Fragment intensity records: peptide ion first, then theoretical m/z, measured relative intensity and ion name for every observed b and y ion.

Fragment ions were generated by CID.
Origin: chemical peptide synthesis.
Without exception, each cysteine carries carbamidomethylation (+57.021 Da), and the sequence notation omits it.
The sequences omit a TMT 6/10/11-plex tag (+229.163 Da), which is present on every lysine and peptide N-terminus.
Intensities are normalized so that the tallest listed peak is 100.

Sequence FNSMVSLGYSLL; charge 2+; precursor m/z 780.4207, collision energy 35
752.419 = 100 <y7>
1008.539 = 100 <b7>
1228.623 = 92 <b9>
665.387 = 85 <y6>
1065.560 = 69 <b8>
808.422 = 62 <b5>
895.455 = 54 <b6>
495.281 = 31 <y4>
552.303 = 31 <y5>
1315.655 = 31 <b10>
332.218 = 23 <y3>
709.354 = 15 <b4>

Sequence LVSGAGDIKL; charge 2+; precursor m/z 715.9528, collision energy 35
602.444 = 100 <y3>
829.462 = 96 <b7>
650.405 = 80 <b9^2+>
989.583 = 51 <y8>
343.254 = 39 <b1>
1088.651 = 39 <y9>
442.323 = 32 <b2>
489.360 = 23 <y2>
902.551 = 22 <y7>
529.355 = 17 <b3>
774.492 = 17 <y5>
657.413 = 16 <b5>
586.376 = 12 <b4>
942.546 = 10 <b8>
845.529 = 9 <y6>
544.829 = 1 <y9^2+>

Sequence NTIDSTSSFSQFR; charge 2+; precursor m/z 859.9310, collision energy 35
1046.490 = 100 <y9>
673.372 = 91 <b4>
1161.517 = 23 <y10>
1274.601 = 13 <y11>
445.261 = 12 <b2>
558.345 = 11 <b3>
344.213 = 10 <b1>
1375.649 = 10 <y12>
959.458 = 7 <y8>
1035.516 = 7 <b8>
760.404 = 5 <b5>
948.484 = 5 <b7>
1544.743 = 5 <b12>
537.278 = 4 <y4>
684.346 = 4 <y5>
771.378 = 4 <y6>
1397.675 = 4 <b11>
1182.584 = 3 <b9>
637.804 = 2 <y11^2+>
1269.616 = 2 <b10>
450.246 = 1 <y3>
861.452 = 1 <b6>

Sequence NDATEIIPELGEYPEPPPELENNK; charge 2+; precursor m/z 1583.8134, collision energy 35
1266.689 = 100 <y9>
986.536 = 78 <b7>
1492.785 = 44 <y11>
873.452 = 41 <b6>
760.367 = 33 <b5>
1900.938 = 30 <b15>
1674.842 = 26 <b13>
1511.779 = 18 <b12>
1655.848 = 14 <y12>
1325.715 = 11 <b10>
1212.631 = 9 <b9>
1841.912 = 9 <y14>
1072.584 = 8 <y7>
1169.636 = 8 <y8>
459.240 = 7 <b2>
631.325 = 7 <b4>
530.277 = 5 <b3>
1954.996 = 5 <y15>
604.362 = 4 <y3>
1268.655 = 4 <y20^2+>
733.404 = 3 <y4>
846.488 = 3 <y5>
1382.736 = 3 <b11>
1784.890 = 3 <y13>
1083.588 = 2 <b8>
1354.697 = 2 <y22^2+>
1395.732 = 2 <y10>
1997.990 = 2 <b16>
1091.049 = 1 <y17^2+>